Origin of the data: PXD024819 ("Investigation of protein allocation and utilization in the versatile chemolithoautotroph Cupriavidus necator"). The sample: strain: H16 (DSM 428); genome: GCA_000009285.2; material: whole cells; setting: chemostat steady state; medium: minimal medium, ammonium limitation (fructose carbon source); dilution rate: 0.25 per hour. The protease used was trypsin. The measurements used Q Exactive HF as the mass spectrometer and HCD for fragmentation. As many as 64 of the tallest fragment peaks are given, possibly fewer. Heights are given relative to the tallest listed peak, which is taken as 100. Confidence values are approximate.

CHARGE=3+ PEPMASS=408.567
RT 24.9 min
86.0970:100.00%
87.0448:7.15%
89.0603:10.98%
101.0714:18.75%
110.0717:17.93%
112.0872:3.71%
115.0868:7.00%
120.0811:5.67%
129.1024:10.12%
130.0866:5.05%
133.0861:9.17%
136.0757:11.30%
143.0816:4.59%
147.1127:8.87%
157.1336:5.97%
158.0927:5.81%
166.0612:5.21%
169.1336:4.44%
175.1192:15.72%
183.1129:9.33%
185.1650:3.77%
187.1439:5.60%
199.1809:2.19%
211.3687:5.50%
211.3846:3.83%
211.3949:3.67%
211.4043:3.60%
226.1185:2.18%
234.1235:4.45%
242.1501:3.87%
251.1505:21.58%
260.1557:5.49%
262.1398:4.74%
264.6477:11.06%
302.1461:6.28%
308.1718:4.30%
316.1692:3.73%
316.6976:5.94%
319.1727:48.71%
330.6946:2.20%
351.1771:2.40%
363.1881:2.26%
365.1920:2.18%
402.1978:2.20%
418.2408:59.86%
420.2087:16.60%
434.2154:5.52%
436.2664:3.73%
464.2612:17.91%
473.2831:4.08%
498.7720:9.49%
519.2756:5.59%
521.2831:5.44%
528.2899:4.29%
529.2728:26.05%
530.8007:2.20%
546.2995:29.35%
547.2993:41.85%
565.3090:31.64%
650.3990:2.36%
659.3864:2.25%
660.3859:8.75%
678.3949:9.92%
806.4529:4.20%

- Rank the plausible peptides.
  1) IHGGVTLQVGSR (prob. 99%)

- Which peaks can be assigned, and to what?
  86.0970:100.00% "Imm-L/I"
87.0448:7.15% "?"
89.0603:10.98% "?"
101.0714:18.75% "Imm-Q"
110.0717:17.93% "Imm-H"
112.0872:3.71% "Imm-R-NH3"
115.0868:7.00% "?"
120.0811:5.67% "?"
129.1024:10.12% "?"
130.0866:5.05% "?"
133.0861:9.17% "?"
136.0757:11.30% "?"
143.0816:4.59% "?"
147.1127:8.87% "?"
157.1336:5.97% "?"
158.0927:5.81% "y1-NH3"
166.0612:5.21% "?"
169.1336:4.44% "?"
175.1192:15.72% "y1"
183.1129:9.33% "?"
185.1650:3.77% "?"
187.1439:5.60% "?"
199.1809:2.19% "?"
211.3687:5.50% "?"
211.3846:3.83% "?"
211.3949:3.67% "?"
211.4043:3.60% "?"
226.1185:2.18% "?"
234.1235:4.45% "?"
242.1501:3.87% "int(LQ)"
251.1505:21.58% "b2"
260.1557:5.49% "?"
262.1398:4.74% "?"
264.6477:11.06% "y5-H2O^2"
302.1461:6.28% "y3-NH3"
308.1718:4.30% "b3"
316.1692:3.73% "?"
316.6976:5.94% "?"
319.1727:48.71% "y3"
330.6946:2.20% "b7-H2O^2"
351.1771:2.40% "int(HGGV)"
363.1881:2.26% "?"
365.1920:2.18% "b4"
402.1978:2.20% "?"
418.2408:59.86% "y4"
420.2087:16.60% "?"
434.2154:5.52% "?"
436.2664:3.73% "a5"
464.2612:17.91% "b5"
473.2831:4.08% "?"
498.7720:9.49% "?"
519.2756:5.59% "?"
521.2831:5.44% "?"
528.2899:4.29% "y5-H2O"
529.2728:26.05% "y5-NH3"
530.8007:2.20% "?"
546.2995:29.35% "y5"
547.2993:41.85% "b6-H2O"
565.3090:31.64% "b6"
650.3990:2.36% "a7"
659.3864:2.25% "y6"
660.3859:8.75% "b7-H2O"
678.3949:9.92% "b7"
806.4529:4.20% "b8"

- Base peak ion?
  Peak at m/z 86.0970, assigned Imm-L/I: the immonium ion of leucine or isoleucine.